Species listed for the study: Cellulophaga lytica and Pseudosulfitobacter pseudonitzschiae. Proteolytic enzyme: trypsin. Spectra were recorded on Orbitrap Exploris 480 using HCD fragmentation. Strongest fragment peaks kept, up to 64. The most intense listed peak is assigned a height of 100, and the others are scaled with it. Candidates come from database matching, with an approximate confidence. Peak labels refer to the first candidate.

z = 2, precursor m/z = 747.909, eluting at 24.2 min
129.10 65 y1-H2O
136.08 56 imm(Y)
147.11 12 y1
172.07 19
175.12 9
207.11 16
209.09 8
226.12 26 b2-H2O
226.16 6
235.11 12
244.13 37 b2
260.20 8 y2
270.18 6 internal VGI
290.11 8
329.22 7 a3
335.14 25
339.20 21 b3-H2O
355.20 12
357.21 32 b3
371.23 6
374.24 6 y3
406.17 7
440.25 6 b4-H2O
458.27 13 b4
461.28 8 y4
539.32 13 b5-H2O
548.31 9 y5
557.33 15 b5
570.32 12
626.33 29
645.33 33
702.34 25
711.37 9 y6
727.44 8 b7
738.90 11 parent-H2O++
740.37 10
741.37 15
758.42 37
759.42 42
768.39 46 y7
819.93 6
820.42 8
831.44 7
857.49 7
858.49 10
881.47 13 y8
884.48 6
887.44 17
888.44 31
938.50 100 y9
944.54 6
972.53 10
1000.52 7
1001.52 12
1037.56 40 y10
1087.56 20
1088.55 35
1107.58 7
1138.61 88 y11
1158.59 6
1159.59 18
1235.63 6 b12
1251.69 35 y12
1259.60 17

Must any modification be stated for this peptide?
No, there is none to report.

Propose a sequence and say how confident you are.
#1 DKITVGIGYSSNIK (strong, 90%)
Probable co-eluting peptide: GNYASIFNPGHTSK/2 at m/z 746.86, with b2 172.07, b3 335.14, b4 406.17, y6 626.33, y7 740.37, y8 887.44, y9 1000.52, y10 1087.56, y11 1158.59